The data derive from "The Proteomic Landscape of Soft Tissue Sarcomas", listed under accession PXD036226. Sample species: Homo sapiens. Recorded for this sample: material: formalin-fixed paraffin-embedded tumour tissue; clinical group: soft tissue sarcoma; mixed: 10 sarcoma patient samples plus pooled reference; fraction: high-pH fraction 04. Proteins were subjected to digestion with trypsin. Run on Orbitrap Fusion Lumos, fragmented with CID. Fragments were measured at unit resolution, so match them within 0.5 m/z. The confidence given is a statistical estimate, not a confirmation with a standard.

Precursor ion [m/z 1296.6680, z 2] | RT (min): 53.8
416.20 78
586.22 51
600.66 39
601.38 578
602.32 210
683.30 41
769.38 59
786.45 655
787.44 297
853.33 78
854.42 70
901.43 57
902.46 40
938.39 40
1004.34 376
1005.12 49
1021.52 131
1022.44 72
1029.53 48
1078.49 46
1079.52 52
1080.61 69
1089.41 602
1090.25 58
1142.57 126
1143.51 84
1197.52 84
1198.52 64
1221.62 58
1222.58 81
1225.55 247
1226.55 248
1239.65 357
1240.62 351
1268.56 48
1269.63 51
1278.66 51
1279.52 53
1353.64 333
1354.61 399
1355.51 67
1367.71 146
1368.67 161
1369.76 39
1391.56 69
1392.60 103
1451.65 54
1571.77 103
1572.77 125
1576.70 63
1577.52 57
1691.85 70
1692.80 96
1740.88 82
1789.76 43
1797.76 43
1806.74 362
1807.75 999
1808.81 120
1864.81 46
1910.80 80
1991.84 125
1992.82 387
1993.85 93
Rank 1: (tmt)-GEP(ox)GPP(ox)GPAGFAGPP(ox)GADGQPGAK(tmt) (leaning, 70%); else something unlisted (doubtful, 30%)
Neutral mass: 2591.321 Da
Identified fragments:
416.20 78 b2
586.22 51 b4
600.66 39 unknown
601.38 578 y4
602.32 210 y4 isotope
683.30 41 b5
769.38 59 y6-NH3
786.45 655 y6
787.44 297 y6 isotope
853.33 78 b7
854.42 70 unknown
901.43 57 y7
902.46 40 y7 isotope
938.39 40 unknown
1004.34 376 y20++
1005.12 49 unknown
1021.52 131 b9
1022.44 72 b9 isotope
1029.53 48 y9
1078.49 46 b10
1079.52 52 unknown
1080.61 69 unknown
1089.41 602 y22++
1090.25 58 unknown
1142.57 126 y10
1143.51 84 y10 isotope
1197.52 84 a11
1198.52 64 unknown
1221.62 58 y11-H2O
1222.58 81 y11-NH3
1225.55 247 b11
1226.55 248 unknown
1239.65 357 y11
1240.62 351 y11 isotope
1268.56 48 a12
1269.63 51 unknown
1278.66 51 unknown
1279.52 53 unknown
1353.64 333 b13
1354.61 399 unknown
1355.51 67 unknown
1367.71 146 y13
1368.67 161 unknown
1369.76 39 unknown
1391.56 69 unknown
1392.60 103 unknown
1451.65 54 unknown
1571.77 103 y15
1572.77 125 y15 isotope
1576.70 63 unknown
1577.52 57 unknown
1691.85 70 b17
1692.80 96 unknown
1740.88 82 unknown
1789.76 43 b18-NH3
1797.76 43 unknown
1806.74 362 b18
1807.75 999 unknown
1808.81 120 unknown
1864.81 46 unknown
1910.80 80 unknown
1991.84 125 b20
1992.82 387 unknown
1993.85 93 unknown